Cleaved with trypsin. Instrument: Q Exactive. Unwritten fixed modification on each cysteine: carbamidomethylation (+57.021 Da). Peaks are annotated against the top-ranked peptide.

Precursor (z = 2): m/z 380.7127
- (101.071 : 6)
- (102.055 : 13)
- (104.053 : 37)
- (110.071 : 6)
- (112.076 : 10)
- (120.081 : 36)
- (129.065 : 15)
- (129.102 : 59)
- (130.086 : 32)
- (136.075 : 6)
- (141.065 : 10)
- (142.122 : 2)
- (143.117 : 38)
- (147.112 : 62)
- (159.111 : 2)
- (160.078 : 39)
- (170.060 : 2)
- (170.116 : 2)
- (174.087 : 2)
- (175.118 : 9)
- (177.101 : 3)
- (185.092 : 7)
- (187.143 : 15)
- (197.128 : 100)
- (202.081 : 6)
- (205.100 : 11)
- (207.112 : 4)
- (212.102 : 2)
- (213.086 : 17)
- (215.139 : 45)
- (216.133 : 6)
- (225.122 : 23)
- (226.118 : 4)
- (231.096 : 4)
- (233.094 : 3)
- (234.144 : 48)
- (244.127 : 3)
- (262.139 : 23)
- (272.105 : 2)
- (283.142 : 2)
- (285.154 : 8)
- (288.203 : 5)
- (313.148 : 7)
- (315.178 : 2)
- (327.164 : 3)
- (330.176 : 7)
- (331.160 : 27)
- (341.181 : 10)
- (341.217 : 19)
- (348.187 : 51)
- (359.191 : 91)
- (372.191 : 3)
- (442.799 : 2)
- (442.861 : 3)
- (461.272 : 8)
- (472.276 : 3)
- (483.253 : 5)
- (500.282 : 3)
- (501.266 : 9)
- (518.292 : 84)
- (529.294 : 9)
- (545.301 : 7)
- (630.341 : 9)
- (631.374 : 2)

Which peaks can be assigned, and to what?
a1	102.06
y1-H2O	129.10
y1-NH3	130.09
y1	147.11
a2	215.14
y2-H2O	216.13
b2-H2O	225.12
y2	234.14
internal GLN	285.15
y3-H2O	330.18
y3-NH3	331.16
y3	348.19
y4	461.27
y5-H2O	500.28
y5-NH3	501.27
y5	518.29
y6	631.37

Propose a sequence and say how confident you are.
ELGLNSK
Estimated confidence: 90%
Close rivals: ELGINSK 5%
Probable second peptide in the scan: MTGIPDK (2+), giving b2 233.09, y2 262.14, y3 359.19, y4 472.28, y5 529.29, y6 630.34